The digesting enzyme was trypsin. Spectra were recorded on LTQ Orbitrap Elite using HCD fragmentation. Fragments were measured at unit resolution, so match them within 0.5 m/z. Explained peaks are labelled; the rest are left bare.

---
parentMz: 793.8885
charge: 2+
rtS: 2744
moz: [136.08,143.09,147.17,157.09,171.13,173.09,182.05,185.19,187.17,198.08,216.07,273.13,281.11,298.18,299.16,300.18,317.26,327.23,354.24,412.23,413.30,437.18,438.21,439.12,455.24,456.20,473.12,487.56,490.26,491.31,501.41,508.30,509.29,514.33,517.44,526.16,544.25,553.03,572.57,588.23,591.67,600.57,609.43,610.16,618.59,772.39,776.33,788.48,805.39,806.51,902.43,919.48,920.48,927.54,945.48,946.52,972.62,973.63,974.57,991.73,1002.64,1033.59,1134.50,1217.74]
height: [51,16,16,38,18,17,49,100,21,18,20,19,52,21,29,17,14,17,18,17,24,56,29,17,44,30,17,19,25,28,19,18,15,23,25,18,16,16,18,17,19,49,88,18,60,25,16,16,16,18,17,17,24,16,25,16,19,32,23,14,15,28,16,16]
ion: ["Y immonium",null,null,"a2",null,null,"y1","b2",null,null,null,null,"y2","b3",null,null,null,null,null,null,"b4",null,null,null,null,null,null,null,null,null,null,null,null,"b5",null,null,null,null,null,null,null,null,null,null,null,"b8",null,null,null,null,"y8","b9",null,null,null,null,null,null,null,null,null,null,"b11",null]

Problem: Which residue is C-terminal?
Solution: Tyrosine, symbol Y.

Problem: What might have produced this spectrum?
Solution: IALDTGNSFTNTAVY
Reliability: 99%